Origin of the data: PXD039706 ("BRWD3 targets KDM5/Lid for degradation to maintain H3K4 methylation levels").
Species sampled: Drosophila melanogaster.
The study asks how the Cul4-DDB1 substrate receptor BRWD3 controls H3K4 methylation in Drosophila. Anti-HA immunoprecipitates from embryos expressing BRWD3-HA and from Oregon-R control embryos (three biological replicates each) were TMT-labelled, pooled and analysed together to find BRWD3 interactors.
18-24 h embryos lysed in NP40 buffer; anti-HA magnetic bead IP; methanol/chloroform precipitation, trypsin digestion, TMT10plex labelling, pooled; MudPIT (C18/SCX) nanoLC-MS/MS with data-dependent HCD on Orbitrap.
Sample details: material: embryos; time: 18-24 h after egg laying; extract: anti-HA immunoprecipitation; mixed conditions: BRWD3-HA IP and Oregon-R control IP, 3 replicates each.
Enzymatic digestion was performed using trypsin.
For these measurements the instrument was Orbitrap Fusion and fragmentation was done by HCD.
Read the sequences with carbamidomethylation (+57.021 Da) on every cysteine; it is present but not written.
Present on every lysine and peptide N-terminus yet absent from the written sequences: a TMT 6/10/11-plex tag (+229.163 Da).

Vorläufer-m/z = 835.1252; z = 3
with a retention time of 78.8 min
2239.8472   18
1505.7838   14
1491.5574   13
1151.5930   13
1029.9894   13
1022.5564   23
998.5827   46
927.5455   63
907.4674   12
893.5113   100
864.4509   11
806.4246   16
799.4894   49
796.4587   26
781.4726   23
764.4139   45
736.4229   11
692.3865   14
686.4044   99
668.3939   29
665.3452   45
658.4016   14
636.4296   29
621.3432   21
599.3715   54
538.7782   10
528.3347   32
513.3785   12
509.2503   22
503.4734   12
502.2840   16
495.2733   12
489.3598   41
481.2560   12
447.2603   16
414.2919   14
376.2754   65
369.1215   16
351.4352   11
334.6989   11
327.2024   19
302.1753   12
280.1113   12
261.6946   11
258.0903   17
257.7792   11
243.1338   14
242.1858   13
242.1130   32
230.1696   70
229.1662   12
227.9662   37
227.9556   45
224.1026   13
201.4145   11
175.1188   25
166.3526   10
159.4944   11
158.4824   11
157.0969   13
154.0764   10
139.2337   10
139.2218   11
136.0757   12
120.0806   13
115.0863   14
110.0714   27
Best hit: ALNASIQAPSGLEEPCFLK (very strong)
Chemical formula: C106[13C]8H185N25[15N]2O33S; Monoisotopic mass: 2502.3558 Da; Error: -0.8 ppm; Backbone bonds with an ion: 14 of 18; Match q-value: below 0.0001; Precursor neutral mass: 2502.354 Da
Interpreted peaks: 376.2754 = y1, 489.3598 = y2, 636.4296 = y3, 796.4587 = y4, 893.5113 = y5, 447.2603 = y5++, 1022.5564 = y6, 1151.5930 = y7, 1505.7838 = y11, 414.2919 = b2, 528.3347 = b3, 599.3715 = b4, 686.4044 = b5, 799.4894 = b6, 927.5455 = b7, 998.5827 = b8, 668.3939 = b5-H2O, 781.4726 = b6-H2O, 224.1026 = internal PSG-H2O, 242.1130 = internal PSG, 243.1338 = internal LE, 258.0903 = internal PC, 120.0806 = F immonium, 230.1696 = whole tag